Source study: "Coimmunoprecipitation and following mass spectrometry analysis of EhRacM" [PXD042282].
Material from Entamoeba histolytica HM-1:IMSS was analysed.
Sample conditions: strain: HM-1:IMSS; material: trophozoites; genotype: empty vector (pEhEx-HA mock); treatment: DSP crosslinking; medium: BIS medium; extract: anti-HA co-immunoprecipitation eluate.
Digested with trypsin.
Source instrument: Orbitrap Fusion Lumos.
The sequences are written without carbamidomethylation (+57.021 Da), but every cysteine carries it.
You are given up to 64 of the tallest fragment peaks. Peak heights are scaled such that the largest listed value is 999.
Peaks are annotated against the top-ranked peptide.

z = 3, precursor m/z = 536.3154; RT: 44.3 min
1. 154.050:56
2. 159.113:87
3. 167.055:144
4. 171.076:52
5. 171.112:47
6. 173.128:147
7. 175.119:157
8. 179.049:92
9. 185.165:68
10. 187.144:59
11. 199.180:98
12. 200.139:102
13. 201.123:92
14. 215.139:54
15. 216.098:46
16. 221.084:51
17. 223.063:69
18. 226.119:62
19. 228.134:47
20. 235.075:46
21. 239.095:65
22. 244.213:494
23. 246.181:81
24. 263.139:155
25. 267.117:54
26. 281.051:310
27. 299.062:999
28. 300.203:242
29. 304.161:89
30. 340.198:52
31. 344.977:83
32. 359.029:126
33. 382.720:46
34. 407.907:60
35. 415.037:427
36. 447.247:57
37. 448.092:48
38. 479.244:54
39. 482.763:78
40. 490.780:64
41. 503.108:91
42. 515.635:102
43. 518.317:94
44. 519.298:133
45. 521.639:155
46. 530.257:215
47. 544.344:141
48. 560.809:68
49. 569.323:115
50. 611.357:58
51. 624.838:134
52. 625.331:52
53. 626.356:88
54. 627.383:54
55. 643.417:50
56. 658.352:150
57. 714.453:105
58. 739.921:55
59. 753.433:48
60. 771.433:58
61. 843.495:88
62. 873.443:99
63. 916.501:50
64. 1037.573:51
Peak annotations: 246.181 [y2 +VK], 544.344 [y5 +GQI], 643.417 [y6 +V], 714.453 [y7 +A], 843.495 [y8 +E], 490.780 [y9++ +H], 1037.573 [y10 +G], 626.356 [y12++ +TL], 739.921 [y14++ +NI], 627.383 [b6], 447.247 [b8++ +HE], 482.763 [b9++ +A], 560.809 [b11++ +VG], 624.838 [b12++ +Q], 226.119 [b2-NH3]
Best candidate: KNITLGHEAVGQIVK (very high, 99%)
Modifications: none; Chemical formula: C71H123N21O21; Mass error: +2.6 ppm; Matched intensity: 16%; Bonds covered: 11 of 14; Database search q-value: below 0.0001; Source protein: NADP-dependent alcohol dehydrogenase, putative (EHI_107210, C4M162); Position in protein: 59-73; Observed mass: 1605.924 Da; Order not shown by the fragments: N2-I3, T4-L5, V14-K15